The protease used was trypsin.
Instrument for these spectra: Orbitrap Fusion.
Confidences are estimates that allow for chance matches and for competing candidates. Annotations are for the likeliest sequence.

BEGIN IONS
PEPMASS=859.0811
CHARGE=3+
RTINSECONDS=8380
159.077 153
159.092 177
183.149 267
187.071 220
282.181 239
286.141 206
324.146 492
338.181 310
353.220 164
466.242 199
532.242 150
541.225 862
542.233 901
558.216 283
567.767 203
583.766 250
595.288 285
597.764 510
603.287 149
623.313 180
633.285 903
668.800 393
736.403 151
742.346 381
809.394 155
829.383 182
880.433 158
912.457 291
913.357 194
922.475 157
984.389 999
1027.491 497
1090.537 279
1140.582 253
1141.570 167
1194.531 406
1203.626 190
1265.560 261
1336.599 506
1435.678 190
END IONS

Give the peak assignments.
542.233 → y4
742.346 → y6 +TV
912.457 → y8 +GI
1027.491 → y9 +D
1140.582 → y10 +L
558.216 → b5
913.357 → b8 +PEE
984.389 → b9 +A
541.225 → b10²⁺ +P
1194.531 → b11 +I
597.764 → b11²⁺
1265.560 → b12 +A
633.285 → b12²⁺
1336.599 → b13 +A
668.800 → b13²⁺
1435.678 → b14 +V
282.181 → int. API
286.141 → int. LDG
324.146 → int. HW
338.181 → int. TVH
353.220 → int. APIA
159.092 → immonium W

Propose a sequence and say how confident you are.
{"AMSMHPEEAPIAAVLDGITVHWAE": "99%"}

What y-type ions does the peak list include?
y4, y6, y8, y9 and y10.

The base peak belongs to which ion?
The signal at m/z 984.389 is annotated b9: the first 9 residues (AMSMHPEEA), charge 1+.

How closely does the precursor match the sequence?
Calculated m/z: 859.0822; error: -1.2 ppm.

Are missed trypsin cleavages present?
There are none.